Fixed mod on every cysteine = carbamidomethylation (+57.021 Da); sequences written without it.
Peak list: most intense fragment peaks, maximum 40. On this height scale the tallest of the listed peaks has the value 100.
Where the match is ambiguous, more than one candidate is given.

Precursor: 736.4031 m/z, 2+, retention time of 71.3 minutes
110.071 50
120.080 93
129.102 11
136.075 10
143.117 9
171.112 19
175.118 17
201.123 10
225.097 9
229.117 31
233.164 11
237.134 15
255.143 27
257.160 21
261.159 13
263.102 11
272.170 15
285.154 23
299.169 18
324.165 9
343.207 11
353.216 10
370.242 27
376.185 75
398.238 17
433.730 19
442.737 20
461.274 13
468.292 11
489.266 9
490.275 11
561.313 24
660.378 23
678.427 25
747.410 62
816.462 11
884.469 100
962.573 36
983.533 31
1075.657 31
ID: LDFLVHSVAFAPR, 99%
Modified residues: none
Calculated mass: 1470.7983 Da
Share of listed intensity explained: 72%
Bond coverage: 11 of 12
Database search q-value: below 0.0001
Taxon: Nitrospira moscoviensis
Precursor neutral mass: 1470.792 Da
Stretches of unproven order: L1-D2
Ions assigned: {"imm(H)": 110.071, "imm(F)": 120.080, "y1": 175.118, "a2": 201.123, "int HS": 225.097, "b2": 229.117, "int FL-CO": 233.164, "int VH": 237.134, "y2-NH3": 255.143, "int FL": 261.159, "int DF": 263.102, "y2": 272.170, "int VHS": 324.165, "y3": 343.207, "b3": 376.185, "y8-H2O(2+)": 433.730, "y8(2+)": 442.737, "a4": 461.274, "b4": 489.266, "y4": 490.275, "y5": 561.313, "y6": 660.378, "y7": 747.410, "y8": 884.469, "y9": 983.533}
Probably co-isolated: LGAGVLGLNPLHALK/2 at m/z 736.95, with b2 171.112, b4 299.169, b5 398.238, y4 468.292, y6 678.427, y9 962.573, y10 1075.657

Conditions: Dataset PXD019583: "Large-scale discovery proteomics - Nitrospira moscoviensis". Sample species: Nitrospira moscoviensis. Sample details: run type: fraction series; strain: M-1; genome: NZ_CP011801.1; material: cells; medium: NOB mineral salts medium with nitrite; setting: membrane bioreactor, steady state; extract: soluble protein fraction, high pH reversed-phase fractionated; fraction: high pH fraction 8. Digestion enzyme: trypsin. Data acquired on Q Exactive.